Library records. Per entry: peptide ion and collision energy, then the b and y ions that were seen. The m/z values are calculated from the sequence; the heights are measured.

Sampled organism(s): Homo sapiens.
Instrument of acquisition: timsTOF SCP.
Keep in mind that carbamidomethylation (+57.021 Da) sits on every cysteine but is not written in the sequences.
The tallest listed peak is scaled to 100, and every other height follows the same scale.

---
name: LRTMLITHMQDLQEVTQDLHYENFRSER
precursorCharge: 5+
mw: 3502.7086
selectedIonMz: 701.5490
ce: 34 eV
productMz: [270.192, 391.194, 404.707, 469.228, 483.781, 502.281, 549.302, 550.760, 613.331, 615.365, 619.289, 670.844, 675.831, 694.363, 727.386, 728.449, 733.345, 791.416, 797.374, 829.496, 847.898, 855.937, 897.432, 905.471, 955.995, 961.953, 966.555, 1025.983, 1077.538, 1082.525, 1134.080]
int: [56, 70, 44, 52, 39, 24, 52, 52, 42, 28, 41, 87, 75, 28, 50, 30, 100, 36, 64, 40, 40, 48, 60, 30, 37, 59, 26, 55, 39, 30, 36]
assignment: ["b2", "y3", "y6^2+", "y7^2+", "b8^2+", "b4", "b9^2+", "y8^2+", "b10^2+", "b5", "y9^2+", "b11^2+", "y10^2+", "y5", "b12^2+", "b6", "y11^2+", "b13^2+", "y12^2+", "b7", "y13^2+", "b14^2+", "y14^2+", "b15^2+", "b16^2+", "y15^2+", "b8", "y16^2+", "b18^2+", "y17^2+", "b19^2+"]

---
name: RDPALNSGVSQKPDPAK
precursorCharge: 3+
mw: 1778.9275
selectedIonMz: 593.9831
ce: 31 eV
productMz: [218.150, 272.135, 277.158, 315.203, 328.192, 334.180, 369.188, 377.696, 406.206, 430.230, 435.738, 440.225, 455.741, 485.272, 499.257, 513.783, 527.282, 553.309, 557.299, 563.286, 614.320, 627.333, 655.377, 667.352, 670.862, 675.860, 733.373, 754.384, 754.907, 781.900, 783.436, 811.406, 812.420, 817.418, 870.468, 910.474, 969.536, 997.506, 1026.558, 1113.590, 1125.565, 1227.633, 1253.660]
int: [12, 22, 13, 100, 18, 17, 41, 22, 17, 16, 37, 59, 32, 13, 12, 20, 50, 56, 16, 13, 11, 13, 19, 30, 16, 20, 48, 9, 10, 23, 11, 17, 16, 36, 53, 11, 24, 15, 13, 8, 12, 9, 14]
assignment: ["y2", "b2", "b5^2+", "y3", "y6^2+", "b6^2+", "b3", "b7^2+", "b8^2+", "y4", "y8^2+", "b4", "b9^2+", "y9^2+", "b10^2+", "y10^2+", "y5", "b5", "y11^2+", "b11^2+", "y12^2+", "b12^2+", "y6", "b6", "y13^2+", "b13^2+", "b14^2+", "b7", "y15^2+", "b15^2+", "y7", "b8", "y16^2+", "b16^2+", "y8", "b9", "y9", "b10", "y10", "y11", "b11", "y12", "b12"]

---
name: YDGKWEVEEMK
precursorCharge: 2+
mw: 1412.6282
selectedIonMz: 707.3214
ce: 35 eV
productMz: [278.153, 279.098, 336.119, 407.196, 464.214, 536.238, 635.307, 650.293, 764.349, 779.336, 878.404, 950.429, 1007.447, 1078.524, 1136.490]
int: [79, 66, 42, 63, 48, 60, 79, 69, 86, 68, 51, 100, 63, 36, 35]
assignment: ["y2", "b2", "b3", "y3", "b4", "y4", "y5", "b5", "y6", "b6", "b7", "y7", "b8", "y8", "b9"]